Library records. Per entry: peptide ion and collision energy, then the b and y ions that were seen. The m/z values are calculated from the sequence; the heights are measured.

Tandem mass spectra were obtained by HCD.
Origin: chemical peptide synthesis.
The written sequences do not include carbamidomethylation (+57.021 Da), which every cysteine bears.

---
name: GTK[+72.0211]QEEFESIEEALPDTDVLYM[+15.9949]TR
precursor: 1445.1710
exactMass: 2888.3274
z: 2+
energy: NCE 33
peak_list:
  - [175.119, 14, "y1"]
  - [276.167, 13, "y2"]
  - [359.193, 16, "b3"]
  - [423.202, 9, "y3"]
  - [699.349, 13, "y5"]
  - [798.418, 22, "y6"]
  - [913.445, 10, "y7"]
  - [1014.492, 16, "y8"]
  - [1226.572, 100, "y10"]
  - [1339.656, 25, "y11"]
  - [1410.693, 12, "y12"]
  - [1668.779, 16, "y14"]
  - [1868.895, 11, "y16"]

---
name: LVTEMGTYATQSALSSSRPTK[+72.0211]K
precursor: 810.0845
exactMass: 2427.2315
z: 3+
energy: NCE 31
peak_list:
  - [147.113, 19, "y1"]
  - [213.160, 100, "b2"]
  - [314.207, 14, "b3"]
  - [347.229, 5, "y2"]
  - [443.250, 8, "b4"]
  - [448.277, 1, "y3"]
  - [481.767, 1, "y8++"]
  - [538.309, 3, "y9++"]
  - [545.329, 10, "y4"]
  - [573.828, 1, "y10++"]
  - [574.291, 3, "b5"]
  - [617.344, 3, "y11++"]
  - [681.373, 4, "y12++"]
  - [701.430, 5, "y5"]
  - [731.897, 14, "y13++"]
  - [767.415, 27, "y14++"]
  - [788.462, 6, "y6"]
  - [848.947, 21, "y15++"]
  - [875.495, 12, "y7"]
  - [895.423, 2, "b8"]
  - [899.471, 18, "y16++"]
  - [927.981, 40, "y17++"]
  - [962.527, 28, "y8"]
  - [966.460, 1, "b9"]
  - [993.502, 45, "y18++"]
  - [1058.023, 22, "y19++"]
  - [1075.611, 16, "y9"]
  - [1108.547, 68, "y20++"]
  - [1146.648, 10, "y10"]
  - [1158.081, 1, "y21++"]
  - [1233.680, 20, "y11"]
  - [1361.738, 9, "y12"]
  - [1462.786, 11, "y13"]
  - [1533.823, 7, "y14"]
  - [1696.886, 2, "y15"]
  - [1985.996, 1, "y18"]

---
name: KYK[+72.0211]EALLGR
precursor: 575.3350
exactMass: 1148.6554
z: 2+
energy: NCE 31
peak_list:
  - [175.119, 100, "y1"]
  - [232.140, 12, "y2"]
  - [292.166, 7, "b2"]
  - [345.224, 8, "y3"]
  - [403.226, 2, "b6++"]
  - [429.756, 2, "y7++"]
  - [459.768, 5, "b7++"]
  - [492.282, 16, "b3"]
  - [511.287, 15, "y8++"]
  - [529.346, 38, "y5"]
  - [621.324, 9, "b4"]
  - [658.388, 66, "y6"]
  - [692.361, 1, "b5"]
  - [805.445, 11, "b6"]
  - [858.504, 86, "y7"]
  - [918.529, 4, "b7"]
  - [1021.568, 87, "y8"]

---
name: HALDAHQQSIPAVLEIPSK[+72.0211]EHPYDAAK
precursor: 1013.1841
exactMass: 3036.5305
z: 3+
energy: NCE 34
peak_list:
  - [147.113, 7, "y1"]
  - [209.103, 14, "b2"]
  - [218.150, 11, "y2"]
  - [289.187, 6, "y3"]
  - [387.188, 4, "b7++"]
  - [437.214, 11, "b4"]
  - [451.217, 14, "b8++"]
  - [494.733, 23, "b9++"]
  - [508.251, 5, "b5"]
  - [551.275, 22, "b10++"]
  - [599.802, 14, "b11++"]
  - [635.320, 37, "b12++"]
  - [645.310, 10, "b6"]
  - [657.820, 29, "y11++"]
  - [664.330, 39, "y6"]
  - [684.855, 23, "b13++"]
  - [741.397, 7, "b14++"]
  - [773.369, 11, "b7"]
  - [801.389, 13, "y7"]
  - [805.918, 11, "b15++"]
  - [901.427, 11, "b8"]
  - [930.432, 8, "y8"]
  - [988.460, 13, "b9"]
  - [1101.544, 52, "b10"]
  - [1217.580, 10, "y10"]
  - [1269.633, 5, "b12"]
  - [1314.632, 100, "y11"]
  - [1317.669, 6, "b23++"]
  - [1368.702, 10, "b13"]
  - [1427.717, 14, "y12"]
  - [1556.759, 10, "y13"]
  - [1610.828, 8, "b15"]
  - [1669.843, 6, "y14"]
  - [1937.001, 6, "y17"]